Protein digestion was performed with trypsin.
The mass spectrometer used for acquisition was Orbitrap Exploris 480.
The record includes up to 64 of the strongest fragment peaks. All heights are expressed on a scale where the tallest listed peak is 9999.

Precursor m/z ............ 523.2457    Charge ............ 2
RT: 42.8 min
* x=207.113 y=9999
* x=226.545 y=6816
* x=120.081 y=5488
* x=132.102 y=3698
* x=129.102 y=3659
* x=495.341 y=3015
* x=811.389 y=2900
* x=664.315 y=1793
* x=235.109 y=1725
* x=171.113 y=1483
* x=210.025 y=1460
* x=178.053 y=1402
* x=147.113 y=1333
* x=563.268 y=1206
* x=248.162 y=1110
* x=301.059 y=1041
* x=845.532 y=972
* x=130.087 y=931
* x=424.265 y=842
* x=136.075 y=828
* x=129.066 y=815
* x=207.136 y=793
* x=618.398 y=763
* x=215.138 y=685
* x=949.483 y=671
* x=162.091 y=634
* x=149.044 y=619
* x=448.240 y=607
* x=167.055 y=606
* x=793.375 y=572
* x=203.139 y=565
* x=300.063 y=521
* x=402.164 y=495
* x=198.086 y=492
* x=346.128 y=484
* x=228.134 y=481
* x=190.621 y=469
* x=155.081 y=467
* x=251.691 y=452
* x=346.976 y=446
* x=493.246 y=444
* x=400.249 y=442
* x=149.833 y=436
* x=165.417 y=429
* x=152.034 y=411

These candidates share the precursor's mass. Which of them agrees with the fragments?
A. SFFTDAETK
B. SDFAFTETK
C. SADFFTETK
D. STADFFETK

SFFTDAETK, listed as A.

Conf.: confident, 99%
Assignments: 207.113 = a2; 120.081 = imm(F); 129.102 = y1-H2O; 811.389 = y7; 664.315 = y6; 235.109 = b2; 147.113 = y1; 563.268 = y5; 248.162 = y2; 130.087 = y1-NH3; 448.240 = y4; 793.375 = y7-H2O